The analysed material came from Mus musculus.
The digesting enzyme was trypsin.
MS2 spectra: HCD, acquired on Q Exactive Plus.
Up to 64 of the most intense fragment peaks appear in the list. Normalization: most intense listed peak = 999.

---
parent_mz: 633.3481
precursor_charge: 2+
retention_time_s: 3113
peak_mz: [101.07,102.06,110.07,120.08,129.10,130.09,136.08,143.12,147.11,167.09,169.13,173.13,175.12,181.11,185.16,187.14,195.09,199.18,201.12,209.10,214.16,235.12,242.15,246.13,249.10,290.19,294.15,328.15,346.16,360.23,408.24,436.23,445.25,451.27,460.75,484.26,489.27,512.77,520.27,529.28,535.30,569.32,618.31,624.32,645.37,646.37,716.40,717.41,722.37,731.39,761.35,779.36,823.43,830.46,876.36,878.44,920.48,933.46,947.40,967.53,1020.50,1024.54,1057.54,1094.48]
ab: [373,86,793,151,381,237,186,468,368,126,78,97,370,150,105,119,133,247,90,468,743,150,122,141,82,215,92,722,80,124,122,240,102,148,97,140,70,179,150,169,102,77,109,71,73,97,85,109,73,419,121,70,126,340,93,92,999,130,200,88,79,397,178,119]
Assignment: [Carbamidomethyl]-AIGHVIEEGGVK (0.80)
Fragment annotation:
- 147.11: y1
- 360.23: y4
- 489.27: y5
- 618.31: y6
- 731.39: y7
- 830.46: y8
- 484.26: y9 2+
- 1024.54: y10
- 512.77: y10 2+
- 569.32: y11 2+
- 242.15: b2
- 436.23: b4
- 535.30: b5
- 1020.50: b10
- 129.10: y1-H2O
- 130.09: y1-NH3
- 101.07: a1
- 214.16: a2
- 408.24: a4
- 294.15: internal-GHV
- 102.06: imm E
- 110.07: imm H